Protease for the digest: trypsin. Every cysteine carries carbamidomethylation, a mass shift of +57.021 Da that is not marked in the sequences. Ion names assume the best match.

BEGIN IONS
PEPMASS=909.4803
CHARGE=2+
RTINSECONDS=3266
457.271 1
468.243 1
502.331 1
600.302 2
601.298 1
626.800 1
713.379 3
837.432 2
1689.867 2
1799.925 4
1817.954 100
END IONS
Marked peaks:
* 502.331 = y4
* 1689.867 = y15
* 600.302 = b5
* 713.379 = b6 +I
* 468.243 = b4-NH3
* 1817.954 = prec
Best match: KENLDIAGMMNVLNKK
ID confidence: 90%
Chemical formula: C77H136N22O24S2; Monoisotopic mass: 1816.9539 Da; Error: -4.3 ppm; Bond coverage: 4 of 15; Precursor neutral mass: 1816.946 Da; Order not shown by the fragments: E2-D5, A7-V12, L13-K16